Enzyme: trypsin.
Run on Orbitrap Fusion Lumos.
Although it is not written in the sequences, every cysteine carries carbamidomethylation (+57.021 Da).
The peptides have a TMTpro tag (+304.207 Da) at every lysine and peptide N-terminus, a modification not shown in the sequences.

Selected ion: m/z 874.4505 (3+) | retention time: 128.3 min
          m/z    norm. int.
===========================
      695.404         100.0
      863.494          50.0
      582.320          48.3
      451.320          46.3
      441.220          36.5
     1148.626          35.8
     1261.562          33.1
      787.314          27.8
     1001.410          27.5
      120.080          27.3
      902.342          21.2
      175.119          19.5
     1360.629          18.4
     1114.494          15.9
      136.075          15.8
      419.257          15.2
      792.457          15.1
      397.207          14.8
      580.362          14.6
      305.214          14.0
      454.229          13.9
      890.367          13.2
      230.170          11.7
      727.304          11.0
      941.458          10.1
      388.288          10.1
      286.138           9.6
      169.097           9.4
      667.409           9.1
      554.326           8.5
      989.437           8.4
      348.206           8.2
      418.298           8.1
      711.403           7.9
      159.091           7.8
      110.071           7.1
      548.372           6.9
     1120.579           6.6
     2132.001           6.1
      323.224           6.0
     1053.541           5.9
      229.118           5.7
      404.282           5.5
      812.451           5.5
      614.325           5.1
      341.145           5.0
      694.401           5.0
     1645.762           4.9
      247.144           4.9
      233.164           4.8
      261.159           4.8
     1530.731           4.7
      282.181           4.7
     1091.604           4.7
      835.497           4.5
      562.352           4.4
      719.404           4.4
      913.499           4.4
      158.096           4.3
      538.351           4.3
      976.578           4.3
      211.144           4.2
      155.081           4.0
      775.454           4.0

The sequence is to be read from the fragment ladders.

Given a precursor m/z of 874.4505 and a charge of 3+, the neutral mass equals 2620.330 Da.

From a start of water plus a proton (19.018), the y ions read from the C-terminal end:
y1 175.119: +156.101 = R
y3 441.220: +266.101 = a mass that would fit E + H
y ion 787.314: +346.094 = a mass that would fit C(+57.02) + W
y ion 902.342: +115.028 = D
y ion 1001.410: +99.068 = V
y ion 1114.494: +113.084 = L/I
y ion 1261.562: +147.068 = F
y ion 1360.629: +99.067 = V
y ion 1530.731: +170.102 = a mass that would fit A + V, or G + L/I
y ion 1645.762: +115.031 = tentatively D
Delta mass, final y ion to intact peptide (MH+): 975.57 = an open gap

Reading the b ions from the N-terminus, with a proton (1.007) as the start:
b1 419.257: +418.250 = N with the terminal +304.21
b2 582.320: +163.063 = Y
b3 695.404: +113.084 = L/I
b4 792.457: +97.053 = P
b5 863.494: +71.037 = A
b6 976.578: +113.084 = L/I
b7 1091.604: +115.026 = tentatively D
b8 1148.626: +57.022 = G

Joining the ladders at b 1148.626 and y 1360.629: 113.09 = L/I

These steps get as far as NYLPAL[115.026 Da]GLVFLVD[346.094 Da][266.101 Da]R, leaving the gaps open. Each L may be isoleucine.

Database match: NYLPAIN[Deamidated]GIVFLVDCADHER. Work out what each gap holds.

115.026 = N[Deamidated] (calculated 115.027)
346.094 = C[Carbamidomethyl]AD (calculated 346.095)
266.101 = HE (calculated 266.102)
Total: 2620.328 Da calculated, 2620.330 Da from the precursor.

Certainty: 0.99
Peak labels:
| m/z | ion |
|---|---|
| 110.071 | imm. H |
| 120.080 | imm. F |
| 136.075 | imm. Y |
| 169.097 | int(PA) |
| 175.119 | y1 |
| 211.144 | int(LP) |
| 229.118 | int(IN[Deamidated]) |
| 233.164 | int(FL-CO) |
| 247.144 | int(VF) |
| 261.159 | int(FL) |
| 282.181 | int(LPA) |
| 286.138 | int(IN[Deamidated]G) |
| 305.214 | cleaved tag |
| 397.207 | int(PAIN[Deamidated]) |
| 419.257 | b1 |
| 441.220 | y3 |
| 454.229 | int(PAIN[Deamidated]G) |
| 554.326 | a2 |
| 582.320 | b2 |
| 667.409 | a3 |
| 695.404 | b3 |
| 787.314 | y6 |
| 792.457 | b4 |
| 835.497 | a5 |
| 863.494 | b5 |
| 902.342 | y7 |
| 976.578 | b6 |
| 1001.410 | y8 |
| 1091.604 | b7 |
| 1114.494 | y9 |
| 1148.626 | b8 |
| 1261.562 | y10 |
| 1360.629 | y11 |
| 1530.731 | y13 |
| 1645.762 | y14 |